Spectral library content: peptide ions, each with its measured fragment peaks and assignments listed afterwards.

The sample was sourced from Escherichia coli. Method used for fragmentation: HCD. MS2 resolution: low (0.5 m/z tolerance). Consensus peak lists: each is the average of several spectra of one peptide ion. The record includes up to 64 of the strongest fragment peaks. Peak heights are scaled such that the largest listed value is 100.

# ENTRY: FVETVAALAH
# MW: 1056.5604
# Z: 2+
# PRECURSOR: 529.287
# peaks
201.13,"31"
213.20,"6"
215.14,"5"
218.23,"5"
219.20,"100" <a2>
220.14,"10"
227.13,"29" <y2>
229.16,"16" <b2-H2O>
236.25,"12"
247.21,"32" <b2>
266.19,"8"
275.17,"6"
284.62,"9"
312.15,"7"
327.21,"8"
340.25,"19" <y3>
341.30,"7"
367.36,"7"
376.27,"6" <b3>
398.76,"10"
411.24,"10" <y4>
440.39,"8"
446.42,"6"
452.32,"6"
454.31,"10"
455.47,"8"
456.23,"6"
459.26,"6" <b4-H2O>
469.23,"7"
472.23,"7"
475.27,"5"
480.31,"9"
482.31,"28" <y5>
483.40,"7" <y5 iso1>
492.36,"14"
504.14,"6"
520.47,"8" <parent-H2O++>
541.85,"8"
557.37,"5"
563.21,"7"
567.41,"8"
568.27,"9"
581.34,"13" <y6>
582.40,"7"
585.36,"6"
592.71,"9"
638.51,"9"
656.51,"6"
665.38,"9"
666.40,"6"
678.45,"10"
679.49,"9"
682.45,"27" <y7>
683.43,"10" <y7 iso1>
743.17,"12"
753.51,"5"
793.46,"9" <y8-H2O>
796.46,"6"
811.44,"42" <y8>
812.46,"14" <y8 iso1>
910.59,"5" <y9>
948.67,"62"
949.64,"32"
950.59,"10"
Assignment confidence: 99%

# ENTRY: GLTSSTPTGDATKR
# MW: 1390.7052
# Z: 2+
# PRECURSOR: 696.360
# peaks
129.14,"7"
143.23,"6"
171.09,"10" <b2>
175.02,"6" <y1>
188.57,"4"
191.03,"4"
212.94,"3"
215.87,"4"
258.18,"4"
260.23,"5"
272.24,"3" <b3>
312.99,"3"
323.26,"4"
341.10,"8" <b4-H2O>
393.10,"4"
398.21,"6"
423.50,"5"
428.13,"4" <b5-H2O>
459.11,"4"
468.27,"4"
470.53,"4"
474.17,"6"
475.27,"10" <y4>
495.10,"4"
511.29,"11"
515.10,"6"
517.44,"4"
519.18,"4"
523.71,"3"
529.40,"9" <b6-H2O>
538.28,"5"
548.97,"6"
560.75,"10" <y11++>
582.25,"3"
587.30,"5"
590.20,"4" <y5>
593.52,"6"
597.11,"4"
602.44,"6"
605.75,"3"
611.37,"11" <y12++>
629.54,"4"
632.42,"17"
633.95,"5"
638.49,"4"
647.23,"4" <y6>
660.72,"4"
664.59,"7"
669.92,"5"
678.30,"5"
687.31,"16" <parent-H2O++>
757.34,"4"
772.52,"3"
777.22,"3"
779.50,"3"
830.66,"3"
845.46,"100" <y8>
846.60,"13" <y8 iso1>
902.51,"4"
946.54,"20" <y9>
997.57,"6"
1033.59,"27" <y10>
1120.68,"11" <y11>
1221.59,"5" <y12>
Assignment confidence: 99%